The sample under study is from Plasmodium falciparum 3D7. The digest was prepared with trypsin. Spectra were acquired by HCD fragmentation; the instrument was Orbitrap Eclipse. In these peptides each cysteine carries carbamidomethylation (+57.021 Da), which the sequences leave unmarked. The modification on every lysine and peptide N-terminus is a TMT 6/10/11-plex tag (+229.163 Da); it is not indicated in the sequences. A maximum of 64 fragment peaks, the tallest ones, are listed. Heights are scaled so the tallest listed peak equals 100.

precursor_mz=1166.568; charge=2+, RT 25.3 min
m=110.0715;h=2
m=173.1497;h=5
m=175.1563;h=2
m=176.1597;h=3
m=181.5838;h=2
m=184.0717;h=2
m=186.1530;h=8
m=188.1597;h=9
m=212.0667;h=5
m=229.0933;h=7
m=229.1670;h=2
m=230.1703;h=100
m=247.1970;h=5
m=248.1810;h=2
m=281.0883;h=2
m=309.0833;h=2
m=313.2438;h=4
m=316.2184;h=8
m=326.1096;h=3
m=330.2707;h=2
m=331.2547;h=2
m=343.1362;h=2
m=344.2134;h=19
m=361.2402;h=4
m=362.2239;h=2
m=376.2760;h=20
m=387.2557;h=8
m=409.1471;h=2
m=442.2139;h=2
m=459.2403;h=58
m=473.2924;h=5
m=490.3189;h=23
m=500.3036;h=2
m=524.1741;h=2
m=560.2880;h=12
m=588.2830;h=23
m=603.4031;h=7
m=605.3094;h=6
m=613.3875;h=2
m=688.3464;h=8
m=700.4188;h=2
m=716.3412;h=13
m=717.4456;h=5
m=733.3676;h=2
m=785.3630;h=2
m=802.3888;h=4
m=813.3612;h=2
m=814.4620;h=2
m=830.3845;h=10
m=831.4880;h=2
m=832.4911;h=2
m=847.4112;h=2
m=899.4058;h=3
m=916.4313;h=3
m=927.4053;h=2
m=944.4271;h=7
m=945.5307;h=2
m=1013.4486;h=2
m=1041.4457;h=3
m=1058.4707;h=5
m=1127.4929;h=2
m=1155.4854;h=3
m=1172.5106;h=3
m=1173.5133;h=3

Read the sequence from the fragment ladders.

The 2+ precursor at m/z 1166.568 corresponds to a neutral mass of 2331.121 Da.

y ladder, read from the C-terminal end, beginning with water plus a proton (19.018):
y1 376.2760: +357.2582 = K(+229.16)
y2 490.3189: +114.0429 = N
y3 603.4031: +113.0842 = L/I
y4 717.4456: +114.0425 = N
y5 831.4880: +114.0424 = N
y6 945.5307: +114.0427 = N
Delta mass, final y ion to intact peptide (MH+): 1386.60 = a stretch of undetermined residues

b-ion series, N-terminus onward, starting at 1.007 (a proton):
b1 344.2134: +343.2061 = N with the terminal +229.16
b2 459.2403: +115.0269 = D
b3 588.2830: +129.0427 = E
b4 716.3412: +128.0582 = Q
b5 830.3845: +114.0433 = N
b6 944.4271: +114.0426 = N
b7 1058.4707: +114.0436 = N
b8 1172.5106: +114.0399 = N

Between the cleavages of b 1172.5106 and y 945.5307, by the precursor mass: 215.09 = a gap that fits N + T, or Q + S (order open)

From these steps alone: NDEQNNNN[215.09 Da]NNNLNK. Any L could be I.

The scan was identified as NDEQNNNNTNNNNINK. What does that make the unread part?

TN weighs 215.091, for the gap of 215.09.
Whole peptide: calculated 2331.121 Da, measured 2331.121.

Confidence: confident
Ions assigned: 229.0933 int. NN | 230.1703 cleaved tag | 316.2184 a1 | 343.1362 int. NNN | 344.2134 b1 | 376.2760 y1 | 442.2139 b2-NH3 | 459.2403 b2 | 473.2924 y2-NH3 | 490.3189 y2 | 560.2880 a3 | 588.2830 b3 | 603.4031 y3 | 688.3464 a4 | 700.4188 y4-NH3 | 716.3412 b4 | 717.4456 y4 | 802.3888 a5 | 813.3612 b5-NH3 | 814.4620 y5-NH3 | 830.3845 b5 | 831.4880 y5 | 832.4911 y5 13C | 916.4313 a6 | 927.4053 b6-NH3 | 944.4271 b6 | 945.5307 y6 | 1041.4457 b7-NH3 | 1058.4707 b7 | 1155.4854 b8-NH3 | 1172.5106 b8 | 1173.5133 b8 13C